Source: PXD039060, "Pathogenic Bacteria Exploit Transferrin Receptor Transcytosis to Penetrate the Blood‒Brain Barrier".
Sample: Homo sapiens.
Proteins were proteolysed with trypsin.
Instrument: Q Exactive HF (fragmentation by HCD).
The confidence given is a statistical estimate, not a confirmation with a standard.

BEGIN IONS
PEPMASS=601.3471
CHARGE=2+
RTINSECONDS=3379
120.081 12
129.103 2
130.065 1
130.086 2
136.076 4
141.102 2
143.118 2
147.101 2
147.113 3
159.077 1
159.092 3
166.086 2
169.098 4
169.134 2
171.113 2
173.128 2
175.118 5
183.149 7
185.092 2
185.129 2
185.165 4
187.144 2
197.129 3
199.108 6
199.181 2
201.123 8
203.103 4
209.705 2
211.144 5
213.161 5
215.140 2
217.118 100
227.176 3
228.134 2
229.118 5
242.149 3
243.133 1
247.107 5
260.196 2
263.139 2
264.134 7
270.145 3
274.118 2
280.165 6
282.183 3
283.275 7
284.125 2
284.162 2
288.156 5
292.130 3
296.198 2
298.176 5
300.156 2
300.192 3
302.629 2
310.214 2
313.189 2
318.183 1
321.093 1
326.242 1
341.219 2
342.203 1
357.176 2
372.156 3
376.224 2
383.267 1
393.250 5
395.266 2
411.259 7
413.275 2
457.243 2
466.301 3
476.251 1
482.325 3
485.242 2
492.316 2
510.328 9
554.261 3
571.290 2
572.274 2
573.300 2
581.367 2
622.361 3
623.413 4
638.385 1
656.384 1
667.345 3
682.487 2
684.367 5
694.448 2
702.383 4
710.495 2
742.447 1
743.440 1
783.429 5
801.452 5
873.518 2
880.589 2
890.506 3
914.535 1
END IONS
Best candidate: QYPISLVLAPT, near certain, 99%
Modified residues: none | Molecular formula: C57H92N12O16 | Monoisotopic mass: 1200.6754 Da | Error: +3.5 ppm | Cleavages seen: 5 of 10 | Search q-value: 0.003 | Measured neutral mass: 1200.680 Da | Termini: one end was not made by the enzyme | Residues whose order the peaks leave open: Q1-Y2, P3-L6, P10-T11
Fragment assignments: {"y2 +PT": 217.118, "y3 +A": 288.156, "b2 +QY": 292.130, "b6": 702.383, "b7 +V": 801.452, "b8 +L": 914.535, "y2-H2O": 199.108, "y3-H2O": 270.145, "b2-H2O": 274.118, "b3-NH3": 372.156, "b4-NH3": 485.242, "b5-H2O": 571.290, "b5-NH3": 572.274, "b6-H2O": 684.367, "a2": 264.134, "internal AP-CO": 141.102, "internal AP": 169.098, "internal IS-CO": 173.128, "internal PI-CO": 183.149, "internal LA": 185.129, "internal LV-CO": 185.165, "internal IS": 201.123, "internal PI": 211.144, "internal LV": 213.161, "internal PIS-H2O": 280.165, "internal LAP": 282.183, "internal PIS": 298.176, "internal SLV": 300.192, "internal LVL": 326.242, "internal PISL": 411.259, "internal ISLV": 413.275, "internal PISLV": 510.328, "internal PISLVL": 623.413, "Y immonium": 136.076}